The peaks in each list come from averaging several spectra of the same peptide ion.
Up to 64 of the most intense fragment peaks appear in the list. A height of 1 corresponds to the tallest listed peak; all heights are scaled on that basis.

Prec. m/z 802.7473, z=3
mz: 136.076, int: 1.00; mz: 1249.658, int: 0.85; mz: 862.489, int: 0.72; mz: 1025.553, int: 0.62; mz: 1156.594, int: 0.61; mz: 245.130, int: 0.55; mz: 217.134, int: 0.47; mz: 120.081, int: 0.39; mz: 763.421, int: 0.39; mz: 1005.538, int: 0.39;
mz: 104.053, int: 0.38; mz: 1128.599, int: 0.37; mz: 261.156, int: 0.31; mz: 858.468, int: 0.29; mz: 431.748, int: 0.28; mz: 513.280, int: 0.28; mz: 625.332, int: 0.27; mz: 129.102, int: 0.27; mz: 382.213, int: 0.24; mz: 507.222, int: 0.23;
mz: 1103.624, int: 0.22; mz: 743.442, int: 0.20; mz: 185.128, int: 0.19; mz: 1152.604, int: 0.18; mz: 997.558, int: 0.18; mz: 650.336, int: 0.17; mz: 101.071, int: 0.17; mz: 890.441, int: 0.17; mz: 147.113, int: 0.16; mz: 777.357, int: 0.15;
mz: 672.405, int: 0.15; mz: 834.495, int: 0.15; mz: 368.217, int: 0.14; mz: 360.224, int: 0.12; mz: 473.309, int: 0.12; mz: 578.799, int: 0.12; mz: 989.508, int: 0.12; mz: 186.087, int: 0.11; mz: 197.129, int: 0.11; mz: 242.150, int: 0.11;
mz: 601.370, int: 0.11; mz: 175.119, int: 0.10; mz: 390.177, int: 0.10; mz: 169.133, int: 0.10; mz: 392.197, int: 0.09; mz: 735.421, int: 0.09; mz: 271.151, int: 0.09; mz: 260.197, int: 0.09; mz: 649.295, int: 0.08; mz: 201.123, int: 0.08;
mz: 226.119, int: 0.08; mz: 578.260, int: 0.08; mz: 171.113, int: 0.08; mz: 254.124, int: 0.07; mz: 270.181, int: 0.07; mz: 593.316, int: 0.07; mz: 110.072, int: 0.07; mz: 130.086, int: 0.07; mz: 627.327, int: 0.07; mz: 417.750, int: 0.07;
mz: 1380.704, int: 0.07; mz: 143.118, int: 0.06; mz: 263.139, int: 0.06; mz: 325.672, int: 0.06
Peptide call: NRPPQGLVYMPFFDAAQ[+0.9840]LVNK
Match confidence: highly likely
Next best: NRPPQGLVYMPFFDAAQLVN[+0.9840]K [less likely]
Modified residues: deamidation on Q17 | Chemical formula: C111H168N28O30S | Intensity explained: 62% | Backbone bonds with an ion: 12 of 20
Annotated peaks (best match): y1 147.11, y2 261.16, y3 360.22, y4 473.31, b2 271.15, b5 593.32, b6 650.34, b6^2 325.67, b7 763.42, b7^2 382.21, b8 862.49, b8^2 431.75, b9 1025.55, b9^2 513.28, b10 1156.59, b10^2 578.80, b11^2 627.33, y1-H2O 129.10, y1-NH3 130.09, b2-NH3 254.12, a7 735.42, a8 834.50, a9 997.56, a10 1128.60, GL-CO internal 143.12, GL internal 171.11, QG internal 186.09, PF-CO internal 217.13, PQ internal 226.12, PF internal 245.13, VY internal 263.14, GLV internal 270.18, PFF internal 392.20, PFFD internal 507.22, PFFDA internal 578.26, PFFDAA internal 649.30, imm Q 101.07, imm M 104.05, imm F 120.08

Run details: Source organism: Escherichia coli. Frag. method: HCD.